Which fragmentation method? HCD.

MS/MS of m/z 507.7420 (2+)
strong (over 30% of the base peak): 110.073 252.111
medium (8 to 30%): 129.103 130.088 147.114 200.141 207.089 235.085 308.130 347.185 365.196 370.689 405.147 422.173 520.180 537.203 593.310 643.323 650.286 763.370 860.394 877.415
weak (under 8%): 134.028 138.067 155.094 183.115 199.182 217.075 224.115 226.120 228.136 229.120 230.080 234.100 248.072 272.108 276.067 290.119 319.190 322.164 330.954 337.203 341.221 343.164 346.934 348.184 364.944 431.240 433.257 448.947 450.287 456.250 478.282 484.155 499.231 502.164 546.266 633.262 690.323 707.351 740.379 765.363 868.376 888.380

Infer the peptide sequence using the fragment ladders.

The precursor, m/z 507.7420 with charge state 2+, has neutral mass 1013.469 Da.

With water plus a proton (19.018) as the starting point, the y ladder from the C-terminus reads:
y1 147.114: +128.096 = K
y3 422.173: +275.059 = possibly C(+57.02) + D (order not shown)
y4 537.203: +115.030 = D
y5 650.286: +113.083 = L/I
y6 763.370: +113.084 = L/I
y7 877.415: +114.045 = N
Gap from the last y ion to MH+: 137.06 = H

From a start of one proton (1.007), the b ions read from the N-terminal end:
b2 252.111: +251.104 = possibly H + N (order not shown)
b3 365.196: +113.085 = L/I
b4 478.282: +113.086 = L/I
b5 593.310: +115.028 = D
b7 868.376: +275.066 = possibly C(+57.02) + D (order not shown)
Remainder from the last b ion to MH+ minus water: 128.09 = K

Sequence with mass gaps: HNLLD[275.066]K. L stands for leucine or isoleucine, which have the same mass.

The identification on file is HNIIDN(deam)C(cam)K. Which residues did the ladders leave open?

275.066 Da is N(deam)C(cam), whose residues add up to 275.058.
Calculated mass 1013.460 Da; observed 1013.469 Da.

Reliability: firm
Ions assigned:
m/z 110.073: immonium H
m/z 129.103: y1-H2O
m/z 130.088: y1-NH3
m/z 147.114: y1
m/z 200.141: internal NI-CO
m/z 224.115: a2
m/z 228.136: internal NI
m/z 229.120: internal ID
m/z 234.100: b2-H2O
m/z 235.085: b2-NH3
m/z 248.072: internal N(deam)C(cam)-CO
m/z 252.111: b2
m/z 276.067: internal N(deam)C(cam)
m/z 290.119: y2-NH3
m/z 337.203: a3
m/z 341.221: internal NII
m/z 347.185: b3-H2O
m/z 365.196: b3
m/z 405.147: y3-NH3
m/z 422.173: y3
m/z 450.287: a4
m/z 456.250: internal NIID
m/z 478.282: b4
m/z 499.231: p-NH3²⁺
m/z 520.180: y4-NH3
m/z 537.203: y4
m/z 593.310: b5
m/z 633.262: y5-NH3
m/z 650.286: y5
m/z 690.323: b6-H2O
m/z 763.370: y6
m/z 860.394: y7-NH3
m/z 868.376: b7
m/z 877.415: y7